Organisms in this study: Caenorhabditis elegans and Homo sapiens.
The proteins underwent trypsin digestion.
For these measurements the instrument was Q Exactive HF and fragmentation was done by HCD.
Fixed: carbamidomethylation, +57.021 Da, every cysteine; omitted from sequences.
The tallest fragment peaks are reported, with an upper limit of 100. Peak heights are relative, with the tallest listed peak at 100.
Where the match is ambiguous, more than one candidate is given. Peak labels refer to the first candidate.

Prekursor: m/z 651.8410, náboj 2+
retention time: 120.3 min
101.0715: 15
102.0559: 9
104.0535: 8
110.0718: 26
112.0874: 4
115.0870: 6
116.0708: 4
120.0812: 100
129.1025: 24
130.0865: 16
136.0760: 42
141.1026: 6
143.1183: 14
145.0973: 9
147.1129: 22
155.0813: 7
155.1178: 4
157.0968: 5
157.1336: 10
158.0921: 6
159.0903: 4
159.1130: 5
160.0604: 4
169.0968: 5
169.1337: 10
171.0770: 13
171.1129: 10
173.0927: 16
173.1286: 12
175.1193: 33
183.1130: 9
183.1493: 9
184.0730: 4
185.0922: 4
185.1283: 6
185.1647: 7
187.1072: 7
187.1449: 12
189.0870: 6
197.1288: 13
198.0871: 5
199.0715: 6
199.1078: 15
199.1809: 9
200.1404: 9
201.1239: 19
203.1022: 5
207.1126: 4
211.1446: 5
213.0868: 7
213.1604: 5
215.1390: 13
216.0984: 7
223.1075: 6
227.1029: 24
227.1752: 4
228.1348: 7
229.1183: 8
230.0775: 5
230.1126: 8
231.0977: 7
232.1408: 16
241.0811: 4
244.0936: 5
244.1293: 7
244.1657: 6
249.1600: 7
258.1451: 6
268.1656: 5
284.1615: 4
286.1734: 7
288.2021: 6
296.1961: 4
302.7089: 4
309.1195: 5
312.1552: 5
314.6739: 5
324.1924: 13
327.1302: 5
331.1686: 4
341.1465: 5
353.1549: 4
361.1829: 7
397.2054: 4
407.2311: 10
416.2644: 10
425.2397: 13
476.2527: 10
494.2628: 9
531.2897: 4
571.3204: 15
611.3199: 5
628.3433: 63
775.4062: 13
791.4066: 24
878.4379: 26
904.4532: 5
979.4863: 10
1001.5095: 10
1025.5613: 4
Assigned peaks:
* 175.12 = y1 +R
* 232.14 = y2 +G
* 361.18 = y3 +E
* 571.32 = y5 +PI
* 628.34 = y6 +G
* 314.67 = y6^2+
* 791.41 = y7 +Y
* 878.44 = y8 +S
* 979.49 = y9 +T
* 324.19 = b3 +[-17.0265]-QVL
* 425.24 = b4 +T
* 158.09 = y1-NH3
* 611.32 = y6-NH3
* 407.23 = b4-H2O
* 494.26 = b5-H2O
* 183.11 = a2
* 296.20 = a3
* 268.17 = int(GPI)
* 101.07 = Imm-Q
* 102.06 = Imm-E
* 112.09 = Imm-R-NH3
* 136.08 = Imm-Y
Match: [-17.0265]-QVLTSYGPIEGR (99%)
PTMs: cyclisation to pyroglutamate on the N-terminus; Molecular formula: C58H91N15O19; Explained intensity: 32%; Backbone bonds with an ion: 8 of 11; From protein: Carboxylesterase type B domain-containing protein (cest-25, Q9BL43); Position in protein: 18-29; Taxon: Caenorhabditis elegans; Stretches of unproven order: Q1-L3, P8-I9
Likely co-fragmented peptide: ESQETNDFPEFPDQIR, 3+, precursor 651.30. Ions: y2 288.20, y3 416.26, y4 531.29, y6 775.41, y7 904.45, y8 1001.51